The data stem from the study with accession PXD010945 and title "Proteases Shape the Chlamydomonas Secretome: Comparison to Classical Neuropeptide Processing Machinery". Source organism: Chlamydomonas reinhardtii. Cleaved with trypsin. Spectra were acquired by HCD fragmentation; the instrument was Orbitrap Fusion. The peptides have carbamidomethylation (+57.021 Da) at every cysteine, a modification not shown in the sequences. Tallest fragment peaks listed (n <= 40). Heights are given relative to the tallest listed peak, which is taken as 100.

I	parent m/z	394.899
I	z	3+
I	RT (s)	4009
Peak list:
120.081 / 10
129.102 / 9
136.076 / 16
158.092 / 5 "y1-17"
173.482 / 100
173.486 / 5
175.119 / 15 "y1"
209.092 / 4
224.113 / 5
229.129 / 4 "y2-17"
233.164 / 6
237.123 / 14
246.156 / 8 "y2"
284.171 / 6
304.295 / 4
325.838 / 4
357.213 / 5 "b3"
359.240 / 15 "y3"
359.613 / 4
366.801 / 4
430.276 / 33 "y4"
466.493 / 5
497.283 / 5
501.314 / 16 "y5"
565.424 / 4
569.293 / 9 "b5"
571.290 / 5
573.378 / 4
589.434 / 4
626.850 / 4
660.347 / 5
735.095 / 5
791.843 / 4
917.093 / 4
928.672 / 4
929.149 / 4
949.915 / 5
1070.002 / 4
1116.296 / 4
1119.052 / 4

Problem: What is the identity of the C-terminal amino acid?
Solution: Arginine, symbol R.

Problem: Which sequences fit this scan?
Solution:
1. VKEPDLAALAR (prob. 99%)

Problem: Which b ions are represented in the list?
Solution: b3 and b5.

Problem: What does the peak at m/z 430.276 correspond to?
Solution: m/z 430.276 is due to y4, that is, the last 4 residues (ALAR), charge 1+.